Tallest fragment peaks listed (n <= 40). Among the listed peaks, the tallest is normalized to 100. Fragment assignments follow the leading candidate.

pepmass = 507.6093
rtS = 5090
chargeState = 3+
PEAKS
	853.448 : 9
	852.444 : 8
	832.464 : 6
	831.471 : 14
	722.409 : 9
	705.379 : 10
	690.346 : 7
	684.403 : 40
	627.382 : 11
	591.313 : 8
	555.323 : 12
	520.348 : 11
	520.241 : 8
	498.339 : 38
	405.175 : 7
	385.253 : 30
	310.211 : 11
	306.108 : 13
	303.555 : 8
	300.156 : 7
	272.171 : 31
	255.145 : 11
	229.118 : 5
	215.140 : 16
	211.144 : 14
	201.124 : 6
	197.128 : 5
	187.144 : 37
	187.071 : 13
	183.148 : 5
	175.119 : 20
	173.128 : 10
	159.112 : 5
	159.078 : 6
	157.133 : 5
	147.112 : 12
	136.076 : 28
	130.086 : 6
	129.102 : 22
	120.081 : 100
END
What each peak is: 120.081 -> imm F | 159.078 -> GE-28 internal | 175.119 -> y1 | 183.148 -> IP-28 internal | 187.071 -> GE internal | 187.144 -> a2 | 197.128 -> b2-18 | 201.124 -> ID-28 internal | 211.144 -> IP internal | 215.140 -> b2 | 229.118 -> ID internal | 255.145 -> y2-17 | 272.171 -> y2 | 300.156 -> GEI internal | 306.108 -> DW[Trp->Kynurenin] internal | 385.253 -> y3 | 405.175 -> DW[Trp->Kynurenin]V internal | 498.339 -> y4 | 520.241 -> b4 | 627.382 -> y5 | 684.403 -> y6 | 690.346 -> b6 | 831.471 -> y7
Likeliest peptide: TIDW[Trp->Kynurenin]VAFGEIIPR
How sure: high, 85%
Close rivals: another sequence or form [very low, 15%]
Chemical formula: C71H109N17O20
Monoisotopic mass: 1519.8035 Da
Error: +1.7 ppm
Share of listed intensity explained: 71%
Backbone bonds with an ion: 9 of 12
Stretches of unproven order: T1-I2, D3-W4, V5-A6

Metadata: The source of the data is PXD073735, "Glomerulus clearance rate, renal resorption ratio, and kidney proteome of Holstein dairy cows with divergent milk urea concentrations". The sample is from Bos taurus. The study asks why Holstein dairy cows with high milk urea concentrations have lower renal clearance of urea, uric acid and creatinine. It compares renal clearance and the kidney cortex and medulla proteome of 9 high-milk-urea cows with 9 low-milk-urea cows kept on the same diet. The sample: strain: German Holstein; material: kidney cortex and medulla; medium: total mixed ration, 15% crude protein. The digest was prepared with trypsin. Instrument for these spectra: Q Exactive HF.